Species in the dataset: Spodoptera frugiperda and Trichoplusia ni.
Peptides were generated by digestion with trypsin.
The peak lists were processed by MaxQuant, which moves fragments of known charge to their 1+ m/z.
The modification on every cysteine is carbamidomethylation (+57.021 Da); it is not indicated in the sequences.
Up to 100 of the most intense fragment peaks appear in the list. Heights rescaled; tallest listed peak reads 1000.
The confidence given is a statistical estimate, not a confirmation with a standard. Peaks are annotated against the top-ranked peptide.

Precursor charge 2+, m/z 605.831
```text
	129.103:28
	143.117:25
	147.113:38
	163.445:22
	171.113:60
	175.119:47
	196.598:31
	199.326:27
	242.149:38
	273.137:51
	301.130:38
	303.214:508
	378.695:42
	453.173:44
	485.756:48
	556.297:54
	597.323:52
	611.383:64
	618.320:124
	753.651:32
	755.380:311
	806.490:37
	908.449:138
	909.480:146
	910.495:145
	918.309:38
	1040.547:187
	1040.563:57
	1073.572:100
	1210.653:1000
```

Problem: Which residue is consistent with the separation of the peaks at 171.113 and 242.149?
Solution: Between the peaks lies a gap of 71.036, matching alanine (A), for which the residue mass is 71.037.

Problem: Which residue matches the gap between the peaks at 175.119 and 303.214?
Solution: For a gap of 128.095, the match is lysine (K), with residue mass 128.095.

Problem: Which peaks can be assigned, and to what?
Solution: {"175.12": "y1 +R", "303.21": "y2 +K", "618.32": "y5 +EAD", "755.38": "y6 +H", "1040.55": "y9 +ATL", "556.30": "y10²⁺ +A", "171.11": "b2 +VA", "242.15": "b3 +A", "908.45": "b9", "143.12": "a2", "597.32": "precursor-NH3²⁺", "1210.65": "precursor", "453.17": "HEAD internal"}

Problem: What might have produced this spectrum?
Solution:
- VAATLHEADKR [99%]

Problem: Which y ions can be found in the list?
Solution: y1, y2, y5, y6, y9 and y10.

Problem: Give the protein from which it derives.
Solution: non-specific serine/threonine protein kinase (LOC113492874, A0A7E5VDN2, Trichoplusia ni), residues 779 to 789; number of other genes with the same peptide: 1.

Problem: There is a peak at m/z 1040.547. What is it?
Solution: m/z 1040.547 is due to y9, that is, the last 9 residues (ATLHEADKR), charge 1+.